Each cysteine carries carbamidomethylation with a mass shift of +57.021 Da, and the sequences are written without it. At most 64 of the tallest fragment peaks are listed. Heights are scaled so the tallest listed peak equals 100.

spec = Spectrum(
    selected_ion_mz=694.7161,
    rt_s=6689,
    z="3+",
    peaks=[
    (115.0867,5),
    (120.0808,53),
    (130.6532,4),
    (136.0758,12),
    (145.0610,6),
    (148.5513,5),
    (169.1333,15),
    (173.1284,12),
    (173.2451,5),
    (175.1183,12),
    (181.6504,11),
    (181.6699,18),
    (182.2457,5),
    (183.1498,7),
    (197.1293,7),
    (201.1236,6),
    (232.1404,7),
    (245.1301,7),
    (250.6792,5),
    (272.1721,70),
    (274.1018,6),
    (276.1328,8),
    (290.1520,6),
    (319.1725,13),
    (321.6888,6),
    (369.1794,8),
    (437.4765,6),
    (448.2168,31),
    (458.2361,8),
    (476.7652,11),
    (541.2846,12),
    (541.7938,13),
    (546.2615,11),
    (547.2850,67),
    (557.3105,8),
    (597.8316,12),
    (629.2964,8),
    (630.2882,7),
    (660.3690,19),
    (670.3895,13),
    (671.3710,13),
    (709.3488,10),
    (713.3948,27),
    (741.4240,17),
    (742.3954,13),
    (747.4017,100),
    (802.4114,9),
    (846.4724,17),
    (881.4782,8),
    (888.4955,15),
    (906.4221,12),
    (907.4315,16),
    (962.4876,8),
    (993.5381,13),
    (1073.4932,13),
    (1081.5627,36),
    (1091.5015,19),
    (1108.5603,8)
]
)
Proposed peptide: RSVEVAAPAAELFAIVADPR
Confidence in the match: 99%
Elemental formula: C93H152N26O28
Theoretical neutral mass: 2081.1269 Da
Mass error: -0.2 ppm
Bonds covered: 11 of 19
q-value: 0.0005
Protein's organism: Mycobacterium tuberculosis
Precursor neutral mass: 2081.126 Da
Residues whose order the peaks leave open: R1-A7, P8-A9, A17-D18
Explained peaks: y(1) = 175.1183, y(2) = 272.1721, y(4) = 458.2361, y(5) = 557.3105, y(6) = 670.3895, y(7) = 741.4240, y(8) = 888.4955, b(7) = 713.3948, b(9) = 881.4782, b(10)++ = 476.7652, b(11) = 1081.5627, b(11)++ = 541.2846, b(12)++ = 597.8316, b(13)++ = 671.3710, y(15)-H2O++ = 747.4017, int PAAE = 369.1794, immonium F = 120.0808

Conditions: Species: Mycobacterium tuberculosis H37Rv. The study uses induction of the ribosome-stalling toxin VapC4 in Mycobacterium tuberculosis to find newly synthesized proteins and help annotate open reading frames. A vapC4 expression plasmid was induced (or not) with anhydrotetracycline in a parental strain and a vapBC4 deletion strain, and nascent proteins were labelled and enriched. Proteins were proteolysed with trypsin. Measurements were performed with Orbitrap Eclipse as the instrument.